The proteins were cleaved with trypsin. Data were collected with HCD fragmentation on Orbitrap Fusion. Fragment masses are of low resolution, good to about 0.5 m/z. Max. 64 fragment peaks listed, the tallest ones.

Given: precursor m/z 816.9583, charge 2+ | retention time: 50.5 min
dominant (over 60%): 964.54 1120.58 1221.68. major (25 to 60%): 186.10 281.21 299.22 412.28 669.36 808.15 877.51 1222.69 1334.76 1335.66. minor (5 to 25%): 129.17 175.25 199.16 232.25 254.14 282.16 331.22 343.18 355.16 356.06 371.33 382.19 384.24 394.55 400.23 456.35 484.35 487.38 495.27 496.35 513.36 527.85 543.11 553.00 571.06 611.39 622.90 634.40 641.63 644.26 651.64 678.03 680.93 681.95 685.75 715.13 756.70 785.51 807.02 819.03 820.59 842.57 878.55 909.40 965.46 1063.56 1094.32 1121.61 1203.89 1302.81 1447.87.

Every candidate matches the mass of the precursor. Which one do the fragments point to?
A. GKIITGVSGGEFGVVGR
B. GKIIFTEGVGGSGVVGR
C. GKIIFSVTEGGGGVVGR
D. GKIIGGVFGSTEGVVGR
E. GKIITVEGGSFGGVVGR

(A)
b and y ions matched: 23 for A, 15 for B, 15 for C, 14 for D and 17 for E.

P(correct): 0.99
Annotation: 175.25 [y1 +R], 232.25 [y2 +G], 331.22 [y3 +V], 487.38 [y5 +GV], 634.40 [y6 +F], 820.59 [y8 +GE], 877.51 [y9 +G], 964.54 [y10 +S], 1063.56 [y11 +V], 1120.58 [y12 +G], 1221.68 [y13 +T], 611.39 [y13 2+], 1334.76 [y14 +I], 1447.87 [y15 +I], 186.10 [b2 +GK], 299.22 [b3 +I], 412.28 [b4 +I], 513.36 [b5 +T], 669.36 [b7 +GV], 1302.81 [b14], 281.21 [b3-H2O], 495.27 [b5-H2O], 384.24 [a4], 785.51 [a9], 842.57 [a10], 808.15 [precursor-H2O 2+], 878.55 [y9 isotope], 965.46 [y10 isotope], 1121.61 [y12 isotope], 1222.69 [y13 isotope], 1335.66 [y14 isotope]